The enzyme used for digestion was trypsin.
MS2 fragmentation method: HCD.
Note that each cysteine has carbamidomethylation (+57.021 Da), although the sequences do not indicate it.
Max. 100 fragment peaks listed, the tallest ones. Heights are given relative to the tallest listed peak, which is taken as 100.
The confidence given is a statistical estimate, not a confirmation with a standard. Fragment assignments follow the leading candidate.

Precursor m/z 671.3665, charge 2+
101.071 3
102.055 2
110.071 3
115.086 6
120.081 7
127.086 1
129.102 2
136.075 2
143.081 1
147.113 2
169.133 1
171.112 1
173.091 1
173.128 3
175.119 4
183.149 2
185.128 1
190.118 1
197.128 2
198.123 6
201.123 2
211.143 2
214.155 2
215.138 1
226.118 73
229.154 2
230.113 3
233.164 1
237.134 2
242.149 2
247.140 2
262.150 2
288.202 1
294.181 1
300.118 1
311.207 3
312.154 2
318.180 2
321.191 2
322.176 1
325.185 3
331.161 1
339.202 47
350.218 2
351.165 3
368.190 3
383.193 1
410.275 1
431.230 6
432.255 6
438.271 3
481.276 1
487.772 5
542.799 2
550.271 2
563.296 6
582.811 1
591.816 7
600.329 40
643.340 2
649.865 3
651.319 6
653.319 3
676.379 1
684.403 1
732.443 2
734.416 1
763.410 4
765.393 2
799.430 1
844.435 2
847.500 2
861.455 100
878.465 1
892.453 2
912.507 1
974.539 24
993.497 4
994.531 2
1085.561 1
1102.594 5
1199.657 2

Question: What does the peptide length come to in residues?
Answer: 11 residues.

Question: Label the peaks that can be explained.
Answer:
175.119 → y(1)
550.271 → y(4)
651.319 → y(5)
861.455 → y(7)
431.230 → y(7)^2
974.539 → y(8)
487.772 → y(8)^2
1102.594 → y(9)
1199.657 → y(10)
600.329 → y(10)^2
143.081 → b(1)
368.190 → b(3)
481.276 → b(4)
844.435 → y(7)-NH3
1085.561 → y(9)-NH3
542.799 → y(9)-H2O^2
591.816 → y(10)-NH3^2
351.165 → b(3)-NH3
115.086 → a(1)
183.149 → int LP-CO
197.128 → int IT-H2O
198.123 → int PQ-CO
211.143 → int LP
214.155 → int QL-CO
215.138 → int IT
226.118 → int PQ
242.149 → int QL
339.202 → int PQL
101.071 → imm. Q
120.081 → imm. F

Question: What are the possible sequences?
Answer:
  [+43.0058]-VPQLPITNFNR 99%

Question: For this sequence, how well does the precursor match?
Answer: The theoretical value, m/z 671.3673, yields a relative error of -1.2 ppm.

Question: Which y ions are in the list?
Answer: y1, y4, y5, y7, y8, y9 and y10.

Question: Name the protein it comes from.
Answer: Filamin-C (FLNC, Q14315), residues 173 to 183.